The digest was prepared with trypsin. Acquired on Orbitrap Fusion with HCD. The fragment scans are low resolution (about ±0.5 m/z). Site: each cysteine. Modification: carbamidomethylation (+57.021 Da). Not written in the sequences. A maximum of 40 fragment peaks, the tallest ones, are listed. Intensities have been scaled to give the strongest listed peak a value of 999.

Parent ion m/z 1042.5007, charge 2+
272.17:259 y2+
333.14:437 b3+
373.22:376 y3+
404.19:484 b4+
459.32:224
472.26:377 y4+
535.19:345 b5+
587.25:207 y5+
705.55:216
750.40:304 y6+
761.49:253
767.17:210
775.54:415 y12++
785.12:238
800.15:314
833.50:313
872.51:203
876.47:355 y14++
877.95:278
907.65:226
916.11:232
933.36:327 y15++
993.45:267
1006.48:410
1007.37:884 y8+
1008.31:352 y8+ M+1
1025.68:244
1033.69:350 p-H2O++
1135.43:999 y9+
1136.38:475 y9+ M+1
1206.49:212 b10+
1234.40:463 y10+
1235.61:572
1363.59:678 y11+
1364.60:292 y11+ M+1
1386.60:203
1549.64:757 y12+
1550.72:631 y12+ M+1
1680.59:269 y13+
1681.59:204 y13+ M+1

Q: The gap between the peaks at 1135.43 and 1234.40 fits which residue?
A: Peak-to-peak difference 98.97; matches valine (V), residue mass 99.07.

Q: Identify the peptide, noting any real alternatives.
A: AFNAMWEVKEQYDVTPR - firm, 99%

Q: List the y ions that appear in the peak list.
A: y2, y3, y4, y5, y6, y8, y9, y10, y11, y12, y13, y14 and y15.

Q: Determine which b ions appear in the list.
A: b3, b4, b5 and b10.